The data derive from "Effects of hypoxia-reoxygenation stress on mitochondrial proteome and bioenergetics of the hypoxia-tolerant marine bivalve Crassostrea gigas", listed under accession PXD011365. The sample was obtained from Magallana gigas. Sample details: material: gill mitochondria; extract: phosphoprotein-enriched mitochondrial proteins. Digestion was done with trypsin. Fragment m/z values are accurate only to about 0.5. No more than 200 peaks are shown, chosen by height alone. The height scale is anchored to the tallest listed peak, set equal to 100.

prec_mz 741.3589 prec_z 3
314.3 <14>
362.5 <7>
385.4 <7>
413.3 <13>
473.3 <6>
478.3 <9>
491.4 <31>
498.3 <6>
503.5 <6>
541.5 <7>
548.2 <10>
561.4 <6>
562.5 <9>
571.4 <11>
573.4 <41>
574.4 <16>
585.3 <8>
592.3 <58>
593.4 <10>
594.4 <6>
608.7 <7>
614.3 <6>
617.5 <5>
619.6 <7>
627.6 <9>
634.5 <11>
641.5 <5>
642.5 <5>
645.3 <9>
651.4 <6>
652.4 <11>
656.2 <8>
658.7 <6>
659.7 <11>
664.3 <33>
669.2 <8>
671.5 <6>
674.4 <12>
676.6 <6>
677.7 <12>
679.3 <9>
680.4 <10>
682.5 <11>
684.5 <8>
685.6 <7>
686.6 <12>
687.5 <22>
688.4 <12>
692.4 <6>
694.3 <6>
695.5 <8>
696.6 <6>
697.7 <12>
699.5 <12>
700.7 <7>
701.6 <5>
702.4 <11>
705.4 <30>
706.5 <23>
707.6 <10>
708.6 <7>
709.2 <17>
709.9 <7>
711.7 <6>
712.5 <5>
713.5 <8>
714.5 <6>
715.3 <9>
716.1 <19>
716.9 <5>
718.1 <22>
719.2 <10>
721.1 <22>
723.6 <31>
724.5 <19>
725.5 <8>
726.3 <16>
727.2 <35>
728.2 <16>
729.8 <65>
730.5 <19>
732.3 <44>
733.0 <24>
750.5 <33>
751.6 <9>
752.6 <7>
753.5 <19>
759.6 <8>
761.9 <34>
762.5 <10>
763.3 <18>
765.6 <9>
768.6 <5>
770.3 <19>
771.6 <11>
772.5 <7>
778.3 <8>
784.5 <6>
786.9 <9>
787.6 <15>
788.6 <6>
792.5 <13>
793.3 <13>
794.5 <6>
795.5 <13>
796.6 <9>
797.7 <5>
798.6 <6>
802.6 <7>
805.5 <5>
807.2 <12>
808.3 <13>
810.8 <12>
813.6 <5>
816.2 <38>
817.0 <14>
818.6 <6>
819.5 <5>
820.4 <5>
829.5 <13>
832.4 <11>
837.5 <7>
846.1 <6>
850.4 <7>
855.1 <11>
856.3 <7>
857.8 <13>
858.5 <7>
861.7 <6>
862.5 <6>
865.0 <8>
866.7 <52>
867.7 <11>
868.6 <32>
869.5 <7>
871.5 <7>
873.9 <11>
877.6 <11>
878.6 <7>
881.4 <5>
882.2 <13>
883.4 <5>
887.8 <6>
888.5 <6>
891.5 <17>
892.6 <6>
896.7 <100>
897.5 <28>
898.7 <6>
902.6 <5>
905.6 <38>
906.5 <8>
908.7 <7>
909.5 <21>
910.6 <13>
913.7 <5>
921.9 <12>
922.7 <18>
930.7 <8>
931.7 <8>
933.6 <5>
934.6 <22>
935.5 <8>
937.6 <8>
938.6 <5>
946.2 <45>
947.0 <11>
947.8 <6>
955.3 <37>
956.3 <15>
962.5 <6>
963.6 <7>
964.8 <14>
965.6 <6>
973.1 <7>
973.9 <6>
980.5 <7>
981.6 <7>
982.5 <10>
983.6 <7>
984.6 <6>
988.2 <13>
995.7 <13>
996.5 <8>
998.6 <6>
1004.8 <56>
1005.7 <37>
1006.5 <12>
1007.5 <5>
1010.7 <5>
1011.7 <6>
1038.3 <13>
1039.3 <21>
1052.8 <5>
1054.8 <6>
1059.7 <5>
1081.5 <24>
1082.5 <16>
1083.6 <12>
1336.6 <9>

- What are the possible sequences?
  * VDVVGDNAPDVWSYLTENTK (very strong)

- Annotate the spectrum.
  491.4 (y4), 592.3 (y5 +T), 705.4 (y6 +L), 868.6 (y7 +Y), 727.2 (y12^2+), 762.5 (y13^2+ +A), 905.6 (y16^2+ +GDN), 1004.8 (y18^2+ +VV), 314.3 (b3 +VDV), 413.3 (b4 +V), 585.3 (b6 +GD), 699.5 (b7 +N), 770.3 (b8 +A), 982.5 (b10 +PD), 1081.5 (b11 +V), 634.5 (b12^2+ +W), 759.6 (b14^2+ +SY), 816.2 (b15^2+ +L), 866.7 (b16^2+ +T), 988.2 (b18^2+ +EN), 750.5 (b14-H2O^2+), 955.3 (y17^2+ or y8), 593.4 (y5 isotope), 700.7 (b7 isotope), 869.5 (y7 isotope), 983.6 (b10 isotope), 1082.5 (b11 isotope)

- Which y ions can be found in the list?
  y4, y5, y6, y7, y12, y13, y16 and y18.